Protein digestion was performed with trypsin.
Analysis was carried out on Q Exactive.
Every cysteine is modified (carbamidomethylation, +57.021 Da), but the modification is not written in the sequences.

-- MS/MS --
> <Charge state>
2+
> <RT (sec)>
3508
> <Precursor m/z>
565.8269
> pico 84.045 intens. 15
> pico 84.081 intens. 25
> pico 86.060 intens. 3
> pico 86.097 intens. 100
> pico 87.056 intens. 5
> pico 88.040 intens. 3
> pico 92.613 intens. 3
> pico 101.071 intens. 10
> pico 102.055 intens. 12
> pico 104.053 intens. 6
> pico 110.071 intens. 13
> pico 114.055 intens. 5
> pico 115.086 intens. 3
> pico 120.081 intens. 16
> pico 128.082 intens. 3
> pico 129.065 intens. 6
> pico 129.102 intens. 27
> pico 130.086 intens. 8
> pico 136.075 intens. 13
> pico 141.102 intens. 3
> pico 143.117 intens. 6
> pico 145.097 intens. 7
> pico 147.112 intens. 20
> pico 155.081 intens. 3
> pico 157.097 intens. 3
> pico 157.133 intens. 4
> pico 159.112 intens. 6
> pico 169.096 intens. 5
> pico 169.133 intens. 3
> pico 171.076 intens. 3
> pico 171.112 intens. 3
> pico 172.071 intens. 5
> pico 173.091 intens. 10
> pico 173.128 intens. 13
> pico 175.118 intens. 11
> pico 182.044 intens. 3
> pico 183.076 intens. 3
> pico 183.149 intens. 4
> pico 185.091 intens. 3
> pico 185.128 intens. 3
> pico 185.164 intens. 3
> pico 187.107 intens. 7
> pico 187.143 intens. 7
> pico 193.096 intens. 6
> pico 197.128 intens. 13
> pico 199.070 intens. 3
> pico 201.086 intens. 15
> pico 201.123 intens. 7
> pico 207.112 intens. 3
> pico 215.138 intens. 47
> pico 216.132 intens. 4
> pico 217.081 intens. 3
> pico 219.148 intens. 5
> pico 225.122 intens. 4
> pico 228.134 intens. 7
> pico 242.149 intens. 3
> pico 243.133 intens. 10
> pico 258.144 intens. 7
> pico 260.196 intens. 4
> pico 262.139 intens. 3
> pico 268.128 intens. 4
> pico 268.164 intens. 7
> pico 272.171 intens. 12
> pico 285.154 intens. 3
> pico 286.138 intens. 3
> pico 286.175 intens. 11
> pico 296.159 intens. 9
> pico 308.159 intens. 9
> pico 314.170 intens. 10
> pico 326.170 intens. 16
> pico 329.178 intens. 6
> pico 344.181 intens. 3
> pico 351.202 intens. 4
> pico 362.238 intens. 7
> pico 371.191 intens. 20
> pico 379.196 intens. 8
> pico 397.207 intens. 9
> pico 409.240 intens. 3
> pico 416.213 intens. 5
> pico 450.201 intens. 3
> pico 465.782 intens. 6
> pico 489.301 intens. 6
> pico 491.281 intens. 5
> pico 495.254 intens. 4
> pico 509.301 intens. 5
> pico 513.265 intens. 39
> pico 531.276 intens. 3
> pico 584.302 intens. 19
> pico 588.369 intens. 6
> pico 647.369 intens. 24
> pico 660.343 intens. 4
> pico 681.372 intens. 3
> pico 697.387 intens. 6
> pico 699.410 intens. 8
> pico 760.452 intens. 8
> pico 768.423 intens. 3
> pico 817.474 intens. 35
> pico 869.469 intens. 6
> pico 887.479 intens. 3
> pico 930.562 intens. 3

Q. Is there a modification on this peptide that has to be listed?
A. Yes. To report: acetylation on the N-terminus.

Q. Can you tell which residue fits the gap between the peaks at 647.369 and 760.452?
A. Gap: 113.083 | Match: leucine or isoleucine (L/I) | Residue mass: 113.084

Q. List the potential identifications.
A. [+42.0106]-ASLGIGVESKK (99%)

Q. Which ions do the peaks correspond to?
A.
immonium E-H2O 84.045
immonium K-NH3 84.081
a1 86.060
immonium L/I 86.097
immonium E 102.055
b1 114.055
y1-H2O 129.102
y1-NH3 130.086
y1 147.112
a2 173.091
b2-H2O 183.076
b2 201.086
int. GIG 228.134
int. SLG 258.144
int. GVE-H2O 268.128
int. GVE 286.138
a3 286.175
b3-H2O 296.159
b3 314.170
y3 362.238
b4 371.191
y8++ 409.240
y9++ 465.782
y4 491.281
y10++ 509.301
y6 647.369
y7 760.452
y8 817.474
y9 930.562

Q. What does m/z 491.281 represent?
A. At m/z 491.281: y4, corresponding to the last 4 residues (ESKK), charge 1+.

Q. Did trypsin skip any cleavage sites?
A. Count: 1. Location: after K10.

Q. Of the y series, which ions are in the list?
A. y1, y3, y4, y6, y7, y8, y9 and y10.